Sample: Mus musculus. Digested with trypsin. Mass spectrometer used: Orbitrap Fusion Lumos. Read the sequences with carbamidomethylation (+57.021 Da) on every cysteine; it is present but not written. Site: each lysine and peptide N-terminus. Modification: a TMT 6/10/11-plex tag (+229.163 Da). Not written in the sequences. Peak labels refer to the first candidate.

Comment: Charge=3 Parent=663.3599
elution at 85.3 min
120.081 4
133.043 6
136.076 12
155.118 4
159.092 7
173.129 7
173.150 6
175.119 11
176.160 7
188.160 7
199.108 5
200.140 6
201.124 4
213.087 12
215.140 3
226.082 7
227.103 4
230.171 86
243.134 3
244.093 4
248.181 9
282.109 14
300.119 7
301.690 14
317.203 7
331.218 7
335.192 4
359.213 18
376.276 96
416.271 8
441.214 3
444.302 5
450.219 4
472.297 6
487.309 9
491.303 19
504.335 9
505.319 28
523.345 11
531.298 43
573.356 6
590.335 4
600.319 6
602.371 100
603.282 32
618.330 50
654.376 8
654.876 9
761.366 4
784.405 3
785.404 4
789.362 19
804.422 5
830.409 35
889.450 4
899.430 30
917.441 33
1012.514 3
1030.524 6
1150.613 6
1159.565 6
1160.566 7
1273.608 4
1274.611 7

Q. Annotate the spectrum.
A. {"602.371": "y3", "376.276": "y1", "230.171": "intact tag", "618.330": "b4", "531.298": "b3", "830.409": "b6", "917.441": "b7", "899.430": "b7-H2O", "505.319": "y2", "282.109": "int. DSP-H2O", "301.690": "y3++", "213.087": "int. PD", "487.309": "y2-H2O", "416.271": "b2", "1160.566": "b9 isotope", "173.129": "int. SL-CO", "226.082": "int. EN-H2O", "317.203": "b1", "300.119": "int. DSP", "600.319": "b4-H2O", "1159.565": "b9", "1030.524": "b8", "199.108": "int. PE-CO", "1273.608": "b10", "201.124": "int. SL", "590.335": "a4", "227.103": "int. PE", "889.450": "a7", "244.093": "int. EN", "215.140": "int. LE-CO", "1012.514": "b8-H2O", "243.134": "int. LE"}

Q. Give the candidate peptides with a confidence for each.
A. SVDSPDSLENIPEK
Confidence in the match: confident

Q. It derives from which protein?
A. Rho-related GTP-binding protein RhoB (Rhob, P62746), residues 85 to 98.

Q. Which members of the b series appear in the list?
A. b1, b2, b3, b4, b6, b7, b8, b9 and b10.

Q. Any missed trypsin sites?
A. No missed sites.